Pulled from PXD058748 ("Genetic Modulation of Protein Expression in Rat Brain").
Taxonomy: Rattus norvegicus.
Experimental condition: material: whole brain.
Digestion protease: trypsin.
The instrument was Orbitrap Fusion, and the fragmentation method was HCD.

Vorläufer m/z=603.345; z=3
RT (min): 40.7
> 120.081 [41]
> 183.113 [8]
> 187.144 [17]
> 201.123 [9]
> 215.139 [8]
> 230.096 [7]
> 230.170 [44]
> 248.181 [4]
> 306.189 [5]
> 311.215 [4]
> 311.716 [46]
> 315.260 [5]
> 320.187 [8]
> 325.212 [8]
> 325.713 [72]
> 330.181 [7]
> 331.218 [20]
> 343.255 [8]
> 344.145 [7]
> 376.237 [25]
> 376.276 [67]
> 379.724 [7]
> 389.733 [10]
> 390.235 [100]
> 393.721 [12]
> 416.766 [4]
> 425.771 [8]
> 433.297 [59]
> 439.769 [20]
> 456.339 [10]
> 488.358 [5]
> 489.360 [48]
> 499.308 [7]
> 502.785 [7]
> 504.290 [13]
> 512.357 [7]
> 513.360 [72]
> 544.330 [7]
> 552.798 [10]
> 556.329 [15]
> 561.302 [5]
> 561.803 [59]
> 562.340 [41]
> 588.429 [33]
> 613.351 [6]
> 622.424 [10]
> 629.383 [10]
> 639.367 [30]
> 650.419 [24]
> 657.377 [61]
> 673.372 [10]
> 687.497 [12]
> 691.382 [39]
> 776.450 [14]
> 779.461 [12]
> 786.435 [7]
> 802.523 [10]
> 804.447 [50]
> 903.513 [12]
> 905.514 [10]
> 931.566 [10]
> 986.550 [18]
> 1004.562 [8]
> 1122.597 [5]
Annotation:
376.276 y1 +K(tmt)
433.297 y2 +G
562.340 y3 +E
691.382 y4 +E
905.514 y6 +TL
331.218 b1 +(tmt)-T
499.308 b3 +PA
556.329 b4 +G
657.377 b5 +T
804.447 b6 +F
903.513 b7 +V
1004.562 b8 +T
544.330 y3-H2O
673.372 y4-H2O
639.367 b5-H2O
786.435 b6-H2O
986.550 b8-H2O
629.383 a5
776.450 a6
120.081 imm F
230.170 cleaved tag
First choice: (tmt)-TPAGTFVTLEEGK(tmt)
Assignment confidence: confident
PTMs: a TMT 6/10/11-plex tag on the N-terminus and a TMT 6/10/11-plex tag on K13
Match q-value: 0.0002
Source protein: Nicotinamide phosphoribosyltransferase (Nampt, Q80Z29)
Residues: 435-447
Protein's organism: Rattus norvegicus
Neutral mass: 1807.013 Da
Stretches of unproven order: P2-A3
Probably mixed in: (tmt)-LLGHEVEDVVIK(tmt) (3+), giving b2 456.339, y2 489.360, b3 513.360, y3 588.429, b4 650.419, y4 687.497, b5 779.461, y5 802.523, y6 931.566, b8 1122.597